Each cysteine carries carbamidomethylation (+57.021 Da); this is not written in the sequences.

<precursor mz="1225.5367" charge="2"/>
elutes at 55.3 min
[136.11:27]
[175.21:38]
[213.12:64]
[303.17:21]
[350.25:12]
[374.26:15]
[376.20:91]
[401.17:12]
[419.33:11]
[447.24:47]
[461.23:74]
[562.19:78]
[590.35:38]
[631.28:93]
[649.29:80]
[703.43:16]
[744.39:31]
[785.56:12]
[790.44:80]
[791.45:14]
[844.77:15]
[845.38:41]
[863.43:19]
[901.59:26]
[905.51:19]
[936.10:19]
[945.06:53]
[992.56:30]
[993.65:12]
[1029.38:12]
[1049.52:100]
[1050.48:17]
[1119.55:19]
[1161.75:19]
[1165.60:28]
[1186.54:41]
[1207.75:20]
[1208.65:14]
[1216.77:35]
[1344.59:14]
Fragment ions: y1 = 175.21, y2 = 303.17, y3 = 374.26, y4 = 461.23, y5 = 590.35, y6 = 703.43, y7 = 790.44, y8 = 905.51, y9 = 992.56, y10 = 1049.52, y11 = 1186.54, y13 = 1344.59, y17²⁺ = 901.59, y18²⁺ = 945.06, y21²⁺ = 1119.55, b2 = 213.12, b3 = 376.20, b4 = 447.24, b5 = 562.19, b6 = 649.29, b8 = 863.43, y15-H2O²⁺ = 785.56, y18-H2O²⁺ = 936.10, b6-H2O = 631.28, b7-H2O = 744.39, a4 = 419.33, p-H2O²⁺ = 1216.77, Imm-Y = 136.11, y7 iso1 = 791.45, y9 iso1 = 993.65, y10 iso1 = 1050.48
Likeliest peptide: (+26.02)-ADYADSLTENGTHGSDSLESAQR
Probability: 0.90
Mods: an acetaldehyde adduct on the N-terminus | Calculated monoisotopic mass: 2449.0630 Da | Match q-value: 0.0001 | Observed mass: 2449.059 Da

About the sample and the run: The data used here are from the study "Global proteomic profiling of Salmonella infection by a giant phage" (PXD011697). Taxon: Salmonella phage SPN3US. Conditions of this sample: material: cells; medium: M9CA medium with glucose. Proteins were digested with trypsin. The measurements were made on Orbitrap Fusion Lumos. Fragment tolerance: 0.5 m/z.